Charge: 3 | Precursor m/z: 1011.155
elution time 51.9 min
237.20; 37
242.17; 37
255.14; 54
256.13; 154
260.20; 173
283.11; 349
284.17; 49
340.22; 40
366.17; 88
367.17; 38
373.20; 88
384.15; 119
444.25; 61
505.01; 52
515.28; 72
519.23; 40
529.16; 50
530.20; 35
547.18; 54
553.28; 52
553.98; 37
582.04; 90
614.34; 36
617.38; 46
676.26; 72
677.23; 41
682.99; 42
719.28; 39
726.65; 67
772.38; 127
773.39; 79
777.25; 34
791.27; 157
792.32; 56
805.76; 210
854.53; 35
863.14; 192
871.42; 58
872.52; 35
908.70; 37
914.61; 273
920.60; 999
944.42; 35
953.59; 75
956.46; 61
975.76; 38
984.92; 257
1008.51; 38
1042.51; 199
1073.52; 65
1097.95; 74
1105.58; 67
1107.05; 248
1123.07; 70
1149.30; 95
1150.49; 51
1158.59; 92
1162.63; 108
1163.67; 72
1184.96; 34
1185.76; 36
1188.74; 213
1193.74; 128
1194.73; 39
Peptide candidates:
#1 SSVPGQTYEDGWDGTSMAGPHVSAVAALLK - firm, 99%
Modifications: none
Elemental formula: C132H203N35O45S
Theoretical neutral mass: 3030.4393 Da
Cleavages seen: 16 of 29
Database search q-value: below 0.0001
Protein match: Bacillopeptidase F (bpr, P16397)
Residues: 437-466
Protein's organism: Bacillus subtilis
Stretches of unproven order: S1-V3, P4-E9, G11-W12, G14-T15, S16-A18, S23-A24, L29-K30
Assignments:
y2 +LK: 260.20
y3 +L: 373.20
y4 +A: 444.25
y5 +A: 515.28
y6 +V: 614.34
y8 +SA: 772.38
y9 +V: 871.42
y10 +H: 1008.51
y11 +P: 1105.58
y12 +G: 1162.63
y12++: 582.04
y17++: 805.76
y18++ +D: 863.14
y20++ +GW: 984.92
y21++ +D: 1042.51
y27+++: 920.60
b15++: 791.27
y2-H2O: 242.17
b3-H2O: 256.13
y8 isotope: 773.39
y9 isotope: 872.52
y12 isotope: 1163.67

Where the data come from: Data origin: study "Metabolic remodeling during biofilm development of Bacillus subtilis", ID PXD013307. Sample: Bacillus subtilis subsp. subtilis NCIB 3610 = ATCC 6051 = DSM 10. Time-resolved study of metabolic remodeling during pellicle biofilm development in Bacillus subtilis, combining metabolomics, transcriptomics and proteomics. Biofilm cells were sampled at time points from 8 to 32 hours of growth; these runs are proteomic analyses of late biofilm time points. Sample details: strain: NCIB 3610; material: pellicle biofilm cells; time: 32 h. The proteins had been digested by trypsin. Tandem mass spectra were obtained by HCD. Fragments were measured at unit resolution, so match them within 0.5 m/z.